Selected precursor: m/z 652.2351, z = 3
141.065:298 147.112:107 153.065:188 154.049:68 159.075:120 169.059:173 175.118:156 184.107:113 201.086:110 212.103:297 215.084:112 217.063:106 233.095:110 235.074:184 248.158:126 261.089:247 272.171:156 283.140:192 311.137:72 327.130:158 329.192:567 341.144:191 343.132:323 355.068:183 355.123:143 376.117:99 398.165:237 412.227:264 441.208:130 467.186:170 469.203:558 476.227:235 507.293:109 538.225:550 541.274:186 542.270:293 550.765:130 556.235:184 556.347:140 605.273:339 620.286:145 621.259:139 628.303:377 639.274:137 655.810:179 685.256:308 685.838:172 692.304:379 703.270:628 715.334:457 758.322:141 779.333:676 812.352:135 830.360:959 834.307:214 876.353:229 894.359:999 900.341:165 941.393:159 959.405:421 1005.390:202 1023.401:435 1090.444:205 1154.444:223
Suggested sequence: AS[+79.9663]AEGASM[+15.9949]MEDSSEM[+15.9949]GPR (prob. 0.80); or ASAEGAS[+79.9663]M[+15.9949]MEDSSEM[+15.9949]GPR (prob. 0.15); or AS[+79.9663]AEGASMM[+15.9949]EDSSEM[+15.9949]GPR (prob. 0.05)
The peaks do not settle the modification site.
Ions assigned (first sequence): 175.12 (y1), 272.17 (y2), 329.19 (y3), 476.23 (y4), 605.27 (y5), 692.30 (y6), 779.33 (y7), 894.36 (y8), 1023.40 (y9), 1154.44 (y10), 412.23 (y4-CH4SO), 541.27 (y5-CH4SO), 628.30 (y6-CH4SO), 715.33 (y7-CH4SO), 830.36 (y8-CH4SO), 876.35 (y8-H2O), 959.41 (y9-CH4SO), 1005.39 (y9-H2O), 1090.44 (y10-CH4SO), 141.07 (b2-H3PO4), 212.10 (b3-H3PO4), 341.14 (b4-H3PO4), 398.17 (b5-H3PO4), 469.20 (b6-H3PO4), 556.24 (b7-H3PO4), 703.27 (b8-H3PO4), 834.31 (b9-H3PO4), 159.08 (int(AS)), 201.09 (int(AE)), 217.06 (int(SM[+15.9949]-H2O)), 233.10 (int(ME-CO)), 235.07 (int(SM[+15.9949])), 261.09 (int(ME)), 376.12 (int(MED))

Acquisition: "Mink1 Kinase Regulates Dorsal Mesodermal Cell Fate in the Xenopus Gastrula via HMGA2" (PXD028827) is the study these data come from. This sample is of Xenopus tropicalis origin. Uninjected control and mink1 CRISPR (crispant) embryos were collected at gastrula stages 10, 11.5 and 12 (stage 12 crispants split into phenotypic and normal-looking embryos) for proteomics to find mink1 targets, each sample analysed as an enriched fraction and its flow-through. Mass spectrometer: LTQ Orbitrap Elite.